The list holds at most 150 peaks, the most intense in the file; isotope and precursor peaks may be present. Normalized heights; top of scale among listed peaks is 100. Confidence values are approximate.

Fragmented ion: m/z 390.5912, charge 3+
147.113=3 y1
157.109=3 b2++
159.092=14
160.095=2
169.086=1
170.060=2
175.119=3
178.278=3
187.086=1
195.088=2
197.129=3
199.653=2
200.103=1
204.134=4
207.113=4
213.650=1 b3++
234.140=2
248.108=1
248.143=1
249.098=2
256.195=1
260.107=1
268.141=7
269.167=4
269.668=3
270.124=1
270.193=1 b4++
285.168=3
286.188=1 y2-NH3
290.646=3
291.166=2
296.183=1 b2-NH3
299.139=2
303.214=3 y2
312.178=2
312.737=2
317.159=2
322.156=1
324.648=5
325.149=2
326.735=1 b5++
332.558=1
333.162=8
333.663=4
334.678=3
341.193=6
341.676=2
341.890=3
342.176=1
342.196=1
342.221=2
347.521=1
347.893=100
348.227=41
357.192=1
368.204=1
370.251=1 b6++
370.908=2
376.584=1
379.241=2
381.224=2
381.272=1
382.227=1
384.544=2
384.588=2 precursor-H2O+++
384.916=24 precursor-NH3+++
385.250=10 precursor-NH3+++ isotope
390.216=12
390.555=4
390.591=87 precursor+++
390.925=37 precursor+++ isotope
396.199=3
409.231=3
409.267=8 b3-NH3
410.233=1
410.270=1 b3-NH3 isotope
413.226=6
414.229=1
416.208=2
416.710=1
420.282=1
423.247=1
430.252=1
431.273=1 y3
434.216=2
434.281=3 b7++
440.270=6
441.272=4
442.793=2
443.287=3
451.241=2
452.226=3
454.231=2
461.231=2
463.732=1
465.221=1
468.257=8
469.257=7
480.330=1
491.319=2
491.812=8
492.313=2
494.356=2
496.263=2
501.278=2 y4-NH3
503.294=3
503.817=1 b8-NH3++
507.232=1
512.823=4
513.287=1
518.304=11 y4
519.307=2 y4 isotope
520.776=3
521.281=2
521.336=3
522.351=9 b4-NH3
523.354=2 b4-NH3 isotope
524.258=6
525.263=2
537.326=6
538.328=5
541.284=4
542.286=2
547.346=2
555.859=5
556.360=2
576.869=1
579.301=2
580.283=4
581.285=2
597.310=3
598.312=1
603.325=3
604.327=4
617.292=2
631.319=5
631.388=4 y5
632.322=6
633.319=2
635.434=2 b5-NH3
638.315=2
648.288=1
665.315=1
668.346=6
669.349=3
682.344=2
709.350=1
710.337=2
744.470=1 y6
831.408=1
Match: RRLLLSQRK
Probability correct: 0.99
Theoretical neutral mass: 1168.7517 Da | Error: +0.1 ppm | Cleavages seen: 7 of 8 | Protein: HAUS augmin-like complex subunit 8 (HAUS8, Q9BT25) | Residues: 197-205 | Residues the ladder does not order: none
Probable second peptide in the scan: QRQQWYAQQHGK [z=4] - y2 204.13, b2 285.17, y3 341.19, b3 413.23, b4 541.28, y5 597.31, y6 668.35, y7 831.41

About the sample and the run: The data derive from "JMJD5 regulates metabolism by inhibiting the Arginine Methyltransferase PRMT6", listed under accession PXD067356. The study's record names Homo sapiens and Mus musculus. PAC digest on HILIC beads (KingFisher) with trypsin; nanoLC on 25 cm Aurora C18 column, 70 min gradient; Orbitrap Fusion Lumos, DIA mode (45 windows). Conditions of this sample: genotype: JMJD5 catalytically dead mutant. The digesting enzyme was trypsin. Mass spectrometer: Orbitrap Fusion Lumos. Fragmentation method: HCD.